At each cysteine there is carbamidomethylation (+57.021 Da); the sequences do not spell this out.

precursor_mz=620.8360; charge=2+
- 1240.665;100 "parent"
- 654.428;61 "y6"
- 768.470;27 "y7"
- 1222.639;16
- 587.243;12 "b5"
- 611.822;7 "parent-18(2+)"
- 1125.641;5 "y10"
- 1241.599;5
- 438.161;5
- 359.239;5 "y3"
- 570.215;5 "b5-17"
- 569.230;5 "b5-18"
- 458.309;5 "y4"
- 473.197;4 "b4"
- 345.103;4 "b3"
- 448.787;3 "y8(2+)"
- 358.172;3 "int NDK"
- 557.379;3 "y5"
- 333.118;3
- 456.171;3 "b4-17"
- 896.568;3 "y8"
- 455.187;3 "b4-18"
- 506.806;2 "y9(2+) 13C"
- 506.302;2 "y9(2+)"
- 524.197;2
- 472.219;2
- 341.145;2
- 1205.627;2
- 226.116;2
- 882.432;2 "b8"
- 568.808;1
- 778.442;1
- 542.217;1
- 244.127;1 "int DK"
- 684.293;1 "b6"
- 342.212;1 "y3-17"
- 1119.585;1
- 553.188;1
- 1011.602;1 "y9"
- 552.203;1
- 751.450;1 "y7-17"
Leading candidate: DNDKNPVVALR
How sure: 99%
PTMs: none
Elemental formula: C52H89N17O18
Theoretical neutral mass: 1239.6571 Da
Precursor error: +0.2 ppm
Bonds covered: 8 of 10
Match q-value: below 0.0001
From protein: DNA-directed RNA polymerase subunit omega (rpoZ, B8H618)
Precursor neutral mass: 1239.657 Da
Residues the ladder does not order: A9-R11

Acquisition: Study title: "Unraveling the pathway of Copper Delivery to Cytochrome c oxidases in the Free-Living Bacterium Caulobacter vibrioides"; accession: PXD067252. This one is from Caulobacter vibrioides NA1000. The protease here was trypsin. Note that the instrument was timsTOF Pro.